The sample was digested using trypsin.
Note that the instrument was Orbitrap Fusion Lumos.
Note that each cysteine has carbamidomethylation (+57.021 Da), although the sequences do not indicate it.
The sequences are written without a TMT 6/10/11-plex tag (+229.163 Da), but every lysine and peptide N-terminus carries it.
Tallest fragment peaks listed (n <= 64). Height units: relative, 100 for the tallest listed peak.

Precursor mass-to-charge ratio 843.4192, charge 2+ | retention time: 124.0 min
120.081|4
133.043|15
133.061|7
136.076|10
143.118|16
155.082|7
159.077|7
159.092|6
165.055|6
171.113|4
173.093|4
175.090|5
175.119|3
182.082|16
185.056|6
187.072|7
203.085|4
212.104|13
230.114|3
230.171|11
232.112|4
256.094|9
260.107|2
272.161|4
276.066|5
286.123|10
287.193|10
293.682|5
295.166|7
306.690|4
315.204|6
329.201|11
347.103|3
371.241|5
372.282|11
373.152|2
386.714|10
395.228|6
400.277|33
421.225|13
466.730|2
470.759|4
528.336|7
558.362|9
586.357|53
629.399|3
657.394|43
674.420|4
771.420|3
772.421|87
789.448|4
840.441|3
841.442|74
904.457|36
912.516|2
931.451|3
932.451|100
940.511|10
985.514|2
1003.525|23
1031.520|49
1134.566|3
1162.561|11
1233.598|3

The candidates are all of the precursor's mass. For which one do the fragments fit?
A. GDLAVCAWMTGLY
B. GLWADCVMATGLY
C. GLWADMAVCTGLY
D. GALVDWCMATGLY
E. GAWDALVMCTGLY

B, GLWADCVMATGLY. Matched b and y ions per candidate: 4 for A, 11 for B, 8 for C, 6 for D and 4 for E.

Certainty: 0.99
Peak annotations:
ion	m/z
imm. C(cam)	133.043
imm. Y	136.076
internal GL-CO	143.118
internal AT-H2O	155.082
internal TG	159.077
imm. W	159.092
internal GL	171.113
internal AT	173.093
internal MA-CO	175.090
y1	182.082
internal AD	187.072
internal MA	203.085
internal ATG-H2O	212.104
internal ATG	230.114
cleaved tag	230.171
internal CV-CO	232.112
internal CV	260.107
internal TGL	272.161
internal DC	276.066
b1	287.193
y2	295.166
internal ADC	347.103
a2	372.282
internal WAD	373.152
b2	400.277
a3	558.362
b3	586.357
a4	629.399
b4	657.394
b5	772.421
a6	904.457
b6	932.451
a7	1003.525
b7	1031.520
a8	1134.566
b8	1162.561
b9	1233.598